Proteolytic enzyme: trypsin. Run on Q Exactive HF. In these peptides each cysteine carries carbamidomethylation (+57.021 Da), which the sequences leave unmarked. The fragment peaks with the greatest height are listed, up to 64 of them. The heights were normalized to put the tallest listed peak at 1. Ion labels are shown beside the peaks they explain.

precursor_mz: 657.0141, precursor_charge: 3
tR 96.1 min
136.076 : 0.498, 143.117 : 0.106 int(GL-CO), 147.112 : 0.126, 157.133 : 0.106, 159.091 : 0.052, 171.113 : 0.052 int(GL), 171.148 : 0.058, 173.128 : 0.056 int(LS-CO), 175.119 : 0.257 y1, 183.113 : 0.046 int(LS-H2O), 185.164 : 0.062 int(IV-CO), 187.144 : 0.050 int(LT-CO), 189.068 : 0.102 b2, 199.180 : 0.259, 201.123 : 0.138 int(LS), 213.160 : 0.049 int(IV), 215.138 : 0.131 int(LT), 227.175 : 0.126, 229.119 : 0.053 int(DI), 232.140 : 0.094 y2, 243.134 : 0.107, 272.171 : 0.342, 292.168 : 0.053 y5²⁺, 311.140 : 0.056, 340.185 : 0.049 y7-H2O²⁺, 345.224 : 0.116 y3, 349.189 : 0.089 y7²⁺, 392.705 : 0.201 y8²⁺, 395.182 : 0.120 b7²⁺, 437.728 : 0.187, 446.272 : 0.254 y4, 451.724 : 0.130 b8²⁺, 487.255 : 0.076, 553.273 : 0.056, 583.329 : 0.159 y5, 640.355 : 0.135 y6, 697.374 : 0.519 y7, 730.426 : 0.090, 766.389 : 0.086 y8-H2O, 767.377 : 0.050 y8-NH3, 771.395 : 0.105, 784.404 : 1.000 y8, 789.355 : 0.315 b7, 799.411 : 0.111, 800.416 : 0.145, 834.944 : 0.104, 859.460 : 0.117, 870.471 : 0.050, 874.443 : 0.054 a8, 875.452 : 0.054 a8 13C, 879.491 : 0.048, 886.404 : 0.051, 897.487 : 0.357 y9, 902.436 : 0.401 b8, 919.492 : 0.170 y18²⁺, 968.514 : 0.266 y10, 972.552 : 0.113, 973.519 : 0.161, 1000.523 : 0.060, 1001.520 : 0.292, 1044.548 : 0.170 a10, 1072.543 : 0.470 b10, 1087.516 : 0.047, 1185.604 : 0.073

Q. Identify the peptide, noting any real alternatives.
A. MGLTDRDIVALSGGHTLGR
Match confidence: 99%
Could also be: -

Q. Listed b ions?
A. b2, b7, b8 and b10.

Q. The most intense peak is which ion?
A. The identity of the m/z 784.404 peak is y8: the last 8 residues (SGGHTLGR), charge 1+.

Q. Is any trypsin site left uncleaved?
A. 1 missed: after R6.